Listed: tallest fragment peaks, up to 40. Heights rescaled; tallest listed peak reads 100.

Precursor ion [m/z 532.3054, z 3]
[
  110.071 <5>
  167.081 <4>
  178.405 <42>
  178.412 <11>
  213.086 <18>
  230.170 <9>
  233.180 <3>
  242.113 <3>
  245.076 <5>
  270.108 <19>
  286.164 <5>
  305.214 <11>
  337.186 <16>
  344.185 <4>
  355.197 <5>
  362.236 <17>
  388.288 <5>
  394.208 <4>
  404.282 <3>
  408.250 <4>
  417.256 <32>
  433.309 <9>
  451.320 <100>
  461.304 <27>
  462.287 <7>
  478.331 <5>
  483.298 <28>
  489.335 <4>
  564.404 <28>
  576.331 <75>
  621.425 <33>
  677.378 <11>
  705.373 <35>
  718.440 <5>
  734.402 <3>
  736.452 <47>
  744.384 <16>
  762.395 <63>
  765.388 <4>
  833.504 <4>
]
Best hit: [+304.2071]-GVDEGPN[+0.9840]GLK[+304.2071]
Match probability: 99%
Other possibilities: none close
Modifications: a TMTpro tag on the N-terminus, deamidation on N7 and a TMTpro tag on K10 | Chemical formula: C57[13C]14H117N13[15N]4O23 | Monoisotopic mass: 1593.8859 Da | Protein match: Glycerol-3-phosphate dehydrogenase [NAD(+)], cytoplasmic (GPD1, P21695) | Protein positions: 121-130 | Protein's organism: Homo sapiens | Observed mass: 1593.894 Da | Order not fixed by the main ion series: none
Fragment ions: 213.086 (int(PN[+0.9840])) | 245.076 (int(DE)) | 270.108 (int(GPN[+0.9840])) | 305.214 (tag ion) | 362.236 (b1+) | 417.256 (y5++) | 433.309 (a2+) | 451.320 (y1+) | 461.304 (b2+) | 564.404 (y2+) | 576.331 (b3+) | 621.425 (y3+) | 677.378 (a4+) | 705.373 (b4+) | 718.440 (y4-H2O+) | 734.402 (a5+) | 736.452 (y4+) | 744.384 (b5-H2O+) | 762.395 (b5+) | 833.504 (y5+)

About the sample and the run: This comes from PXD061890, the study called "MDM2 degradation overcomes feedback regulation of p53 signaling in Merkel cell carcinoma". Sampled organism(s): Homo sapiens. For digestion, trypsin was used. Tandem mass spectra were obtained on Orbitrap Fusion Lumos by means of HCD fragmentation.